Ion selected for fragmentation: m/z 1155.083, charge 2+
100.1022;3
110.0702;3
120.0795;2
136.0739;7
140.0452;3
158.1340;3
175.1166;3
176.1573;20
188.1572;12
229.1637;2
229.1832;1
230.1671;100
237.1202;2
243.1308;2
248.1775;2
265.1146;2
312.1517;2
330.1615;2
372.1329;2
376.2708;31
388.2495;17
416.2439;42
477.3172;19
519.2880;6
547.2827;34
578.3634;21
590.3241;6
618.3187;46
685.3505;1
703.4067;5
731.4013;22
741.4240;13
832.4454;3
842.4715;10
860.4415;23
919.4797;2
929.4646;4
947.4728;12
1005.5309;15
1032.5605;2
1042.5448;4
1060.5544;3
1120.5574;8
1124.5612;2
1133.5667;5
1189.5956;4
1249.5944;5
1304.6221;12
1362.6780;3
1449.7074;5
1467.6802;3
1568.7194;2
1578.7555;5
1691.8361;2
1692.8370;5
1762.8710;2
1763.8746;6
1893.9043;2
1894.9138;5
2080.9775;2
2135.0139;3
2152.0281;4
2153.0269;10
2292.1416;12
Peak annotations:
imm Y 136.0739
tag ion 230.1671
int(YT-CO) 237.1202
int(IE) 243.1308
int(YT) 265.1146
int(IES-H2O) 312.1517
int(IES) 330.1615
y1 376.2708
a1 388.2495
b1 416.2439
y2 477.3172
a2 519.2880
b2 547.2827
y3 578.3634
a3 590.3241
b3 618.3187
a4 703.4067
b4 731.4013
y4 741.4240
a5 832.4454
y5 842.4715
b5 860.4415
a6 919.4797
b6-H2O 929.4646
b6 947.4728
y6 1005.5309
a7 1032.5605
b7-H2O 1042.5448
b7 1060.5544
y7 1120.5574
b8 1189.5956
y8 1249.5944
b9 1304.6221
y9 1362.6780
y10 1449.7074
b10 1467.6802
b11 1568.7194
y11 1578.7555
y12 1691.8361
y13 1762.8710
y14 1893.9043
Hits:
- (tmt)-WMAIESLEDYTYTTK(tmt)	very high, 99%
PTMs: a TMT 6/10/11-plex tag on the N-terminus and a TMT 6/10/11-plex tag on K15
Cleavages seen: 14 of 14
Neutral mass: 2308.151 Da
Order not shown by the fragments: none

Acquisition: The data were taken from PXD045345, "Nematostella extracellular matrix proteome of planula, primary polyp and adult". The sample originates from Nematostella vectensis. Protease for the digest: trypsin. Data acquired on Q Exactive.